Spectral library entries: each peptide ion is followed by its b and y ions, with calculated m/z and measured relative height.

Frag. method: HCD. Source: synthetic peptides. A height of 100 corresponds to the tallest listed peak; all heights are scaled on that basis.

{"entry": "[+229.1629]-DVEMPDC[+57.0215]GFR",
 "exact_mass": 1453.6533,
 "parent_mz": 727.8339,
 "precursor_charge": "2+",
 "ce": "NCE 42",
 "ms2": [[175.12, 43, "y1"], [322.19, 4, "y2"], [345.20, 72, "b1"], [379.21, 8, "y3"], [444.27, 24, "b2"], [539.24, 82, "y4"], [573.31, 100, "b3"], [654.27, 2, "y5"], [704.35, 35, "b4"], [751.32, 12, "y6"], [882.36, 11, "y7"], [916.43, 11, "b6"], [1011.40, 3, "y8"], [1110.47, 12, "y9"], [1133.48, 1, "b8"]]}

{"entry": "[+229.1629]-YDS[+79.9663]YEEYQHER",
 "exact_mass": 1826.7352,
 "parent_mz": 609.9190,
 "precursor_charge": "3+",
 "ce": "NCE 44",
 "ms2": [[175.12, 100, "y1"], [304.16, 40, "y2"], [366.67, 2, "y5^2+"], [393.23, 42, "b1"], [441.22, 53, "y3"], [508.26, 70, "b2"], [569.28, 30, "y4"], [732.34, 28, "y5"], [861.38, 14, "y6"], [990.43, 5, "y7"]]}

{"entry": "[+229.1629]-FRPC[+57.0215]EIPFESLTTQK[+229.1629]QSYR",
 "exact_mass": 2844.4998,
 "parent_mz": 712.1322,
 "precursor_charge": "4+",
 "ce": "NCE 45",
 "ms2": [[175.12, 94, "y1"], [267.17, 9, "b2^2+"], [315.70, 9, "b3^2+"], [338.18, 13, "y2"], [377.24, 17, "b1"], [395.72, 9, "b4^2+"], [425.21, 20, "y3"], [460.24, 100, "b5^2+"], [516.78, 52, "b6^2+"], [519.80, 4, "y6^2+"], [533.34, 15, "b2"], [553.27, 17, "y4"], [565.30, 44, "b7^2+"], [570.32, 9, "y7^2+"], [620.85, 11, "y8^2+"], [630.39, 11, "b3"], [638.84, 31, "b8^2+"], [677.39, 7, "y9^2+"], [703.36, 44, "b9^2+"], [720.90, 17, "y10^2+"], [739.38, 6, "y16^3+"], [746.88, 26, "b10^2+"], [785.43, 15, "y11^2+"], [790.42, 7, "b4"], [858.96, 11, "y12^2+"], [904.47, 9, "b13^2+"], [907.49, 15, "y13^2+"], [910.53, 11, "y5"], [919.47, 56, "b5"], [1032.55, 28, "b6"], [1038.59, 11, "y6"], [1139.64, 11, "y7"], [1240.68, 19, "y8"], [1405.71, 6, "b9"], [1440.80, 7, "y10"]]}

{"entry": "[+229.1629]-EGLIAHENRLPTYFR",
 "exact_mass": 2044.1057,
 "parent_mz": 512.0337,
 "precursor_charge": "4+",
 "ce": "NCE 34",
 "ms2": [[175.12, 11, "y1"], [322.19, 2, "y2"], [342.18, 3, "y5^2+"], [359.21, 4, "b1"], [416.23, 24, "b2"], [417.23, 14, "b9^3+"], [425.75, 4, "b6^2+"], [444.90, 50, "y10^3+"], [454.93, 3, "b10^3+"], [468.58, 17, "y11^3+"], [476.77, 2, "y7^2+"], [485.25, 5, "y3"], [490.27, 5, "b7^2+"], [506.27, 5, "y12^3+"], [520.96, 4, "b12^3+"], [529.32, 100, "b3"], [533.79, 30, "y8^2+"], [562.97, 2, "y14^3+"], [586.30, 6, "y4"], [598.31, 66, "y9^2+"], [625.35, 3, "b9^2+"], [642.40, 41, "b4"], [666.84, 78, "y10^2+"], [681.89, 2, "b10^2+"], [683.35, 16, "y5"], [702.36, 70, "y11^2+"], [713.44, 30, "b5"], [758.90, 7, "y12^2+"], [796.44, 5, "y6"], [843.96, 2, "y14^2+"], [862.47, 1, "b13^2+"]]}